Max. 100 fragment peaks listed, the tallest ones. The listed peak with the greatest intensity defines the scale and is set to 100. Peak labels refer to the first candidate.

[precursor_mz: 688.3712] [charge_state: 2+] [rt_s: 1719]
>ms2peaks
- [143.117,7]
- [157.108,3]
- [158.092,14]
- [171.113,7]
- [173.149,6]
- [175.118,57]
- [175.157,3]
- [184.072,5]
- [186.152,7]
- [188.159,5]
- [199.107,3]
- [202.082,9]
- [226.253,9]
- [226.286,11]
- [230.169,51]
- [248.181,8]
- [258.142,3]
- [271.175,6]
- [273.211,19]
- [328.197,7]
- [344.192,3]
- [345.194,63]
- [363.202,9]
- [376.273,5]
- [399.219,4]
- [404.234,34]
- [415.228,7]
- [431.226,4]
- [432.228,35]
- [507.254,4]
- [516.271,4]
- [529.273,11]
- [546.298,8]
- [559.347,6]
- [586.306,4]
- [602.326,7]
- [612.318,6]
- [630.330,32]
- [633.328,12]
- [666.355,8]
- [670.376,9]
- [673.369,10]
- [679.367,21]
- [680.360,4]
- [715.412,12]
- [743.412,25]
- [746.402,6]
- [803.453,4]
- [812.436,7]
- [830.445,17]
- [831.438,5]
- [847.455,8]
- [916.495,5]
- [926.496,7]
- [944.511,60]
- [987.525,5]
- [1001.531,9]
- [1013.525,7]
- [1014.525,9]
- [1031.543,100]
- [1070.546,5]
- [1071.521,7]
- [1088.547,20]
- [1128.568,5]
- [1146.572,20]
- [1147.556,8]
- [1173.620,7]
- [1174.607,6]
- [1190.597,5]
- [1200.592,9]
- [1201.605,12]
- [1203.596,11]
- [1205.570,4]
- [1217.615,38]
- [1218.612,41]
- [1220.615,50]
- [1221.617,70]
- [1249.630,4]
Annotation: [(175.118, "y1+ +R"), (546.298, "y5+"), (633.328, "y6+ +S"), (746.402, "y7+ +L"), (847.455, "y8+ +T"), (944.511, "y9+ +P"), (1031.543, "y10+ +S"), (516.271, "y10++"), (345.194, "b1+ +[+229.1629]-D"), (432.228, "b2+ +S"), (529.273, "b3+ +P"), (630.330, "b4+ +T"), (743.412, "b5+ +L"), (830.445, "b6+ +S"), (1088.547, "b9+ +NSG"), (1201.605, "b10+ +I"), (157.108, "y1-H2O+"), (158.092, "y1-NH3+"), (271.175, "y2-NH3+"), (328.197, "y3-NH3+"), (415.228, "y4-NH3+"), (1014.525, "y10-NH3+"), (612.318, "b4-H2O+"), (812.436, "b6-H2O+"), (926.496, "b7-H2O+"), (1013.525, "b8-H2O+"), (1070.546, "b9-H2O+"), (1071.521, "b9-NH3+"), (404.234, "a2+"), (715.412, "a5+"), (1173.620, "a10+"), (679.367, "precursor-H2O++"), (143.117, "GI-CO internal"), (171.113, "GI internal"), (184.072, "SN-H2O internal"), (199.107, "PT internal"), (202.082, "SN internal"), (258.142, "SGI internal"), (399.219, "SPTL internal"), (230.169, "whole tag")]
Potential peptides:
1) [+229.1629]-DSPTLSNSGIR, 0.99
Calculated mass: 1374.7306 Da | Error: -2.0 ppm | Explained intensity: 62% | Protein match: Endoplasmic reticulum transmembrane helix translocase (ATP13A1, Q9HD20) | Location: 898-908

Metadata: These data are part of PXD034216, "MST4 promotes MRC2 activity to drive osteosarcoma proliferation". This one is from Homo sapiens. Recorded for this sample: strain: SaOS-2; material: osteosarcoma cells; tmt mix: MST4 overexpression and empty vector control, three replicates each. Protease for the digest: trypsin. MS instrument: Orbitrap Fusion | fragmentation: HCD.